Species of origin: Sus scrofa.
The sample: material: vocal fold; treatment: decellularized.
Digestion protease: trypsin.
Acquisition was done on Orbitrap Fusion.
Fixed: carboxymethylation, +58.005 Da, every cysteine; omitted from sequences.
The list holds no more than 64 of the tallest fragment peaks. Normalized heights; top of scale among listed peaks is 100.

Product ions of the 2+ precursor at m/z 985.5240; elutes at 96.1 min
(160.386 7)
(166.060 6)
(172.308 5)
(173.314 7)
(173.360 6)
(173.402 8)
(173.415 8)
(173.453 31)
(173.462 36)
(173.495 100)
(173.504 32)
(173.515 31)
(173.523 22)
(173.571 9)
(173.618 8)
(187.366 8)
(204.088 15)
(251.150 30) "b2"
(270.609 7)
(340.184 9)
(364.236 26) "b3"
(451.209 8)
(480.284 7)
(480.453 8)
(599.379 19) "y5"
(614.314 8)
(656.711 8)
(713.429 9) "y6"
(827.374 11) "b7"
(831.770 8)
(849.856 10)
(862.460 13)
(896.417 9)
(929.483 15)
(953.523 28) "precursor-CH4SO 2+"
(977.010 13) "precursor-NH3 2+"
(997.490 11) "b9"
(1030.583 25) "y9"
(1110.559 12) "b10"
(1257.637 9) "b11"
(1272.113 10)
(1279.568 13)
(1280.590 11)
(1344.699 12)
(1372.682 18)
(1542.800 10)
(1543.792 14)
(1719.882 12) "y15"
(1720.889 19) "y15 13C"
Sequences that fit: {"IHLM(+15.99)NSDIGLFNPELLK": "99%"}
Monoisotopic mass: 1969.0343 Da
Mass error: -0.4 ppm
Observed mass: 1969.033 Da